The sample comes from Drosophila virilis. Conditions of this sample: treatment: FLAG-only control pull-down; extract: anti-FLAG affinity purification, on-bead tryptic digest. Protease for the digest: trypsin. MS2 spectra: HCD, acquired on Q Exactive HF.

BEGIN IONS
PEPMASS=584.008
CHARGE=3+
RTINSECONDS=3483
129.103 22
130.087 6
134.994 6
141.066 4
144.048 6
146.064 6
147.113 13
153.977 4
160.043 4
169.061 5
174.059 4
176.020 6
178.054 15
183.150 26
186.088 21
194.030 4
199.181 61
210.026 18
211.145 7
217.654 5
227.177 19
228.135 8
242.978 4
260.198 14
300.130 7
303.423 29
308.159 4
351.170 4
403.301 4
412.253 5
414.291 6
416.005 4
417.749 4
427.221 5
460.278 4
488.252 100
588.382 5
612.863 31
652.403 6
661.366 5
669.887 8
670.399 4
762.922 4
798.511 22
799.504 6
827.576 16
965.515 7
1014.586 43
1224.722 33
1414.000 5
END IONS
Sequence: LLNANPISEPLKAELK
Confidence: 0.99
Monoisotopic mass: 1749.0036 Da
Bond coverage: 8 of 15
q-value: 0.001
Protein: [histone H3]-lysine(36) N-trimethyltransferase (Dvir\GJ13235, B4LGJ8)
Residues: 559-574
Taxon: Drosophila virilis
Peaks accounted for: 147.113: y1, 260.198: y2, 460.278: y4, 798.511: y7, 1014.586: y9, 1224.722: y11, 612.863: y11++, 669.887: y12++, 227.177: b2, 412.253: b4, 129.103: y1-H2O, 130.087: y1-NH3, 199.181: a2, 183.150: internal PI-CO, 186.088: internal NA, 211.145: internal PI, 228.135: internal LN, 300.130: internal NAN, 427.221: internal PISE, 652.403: internal PLKAEL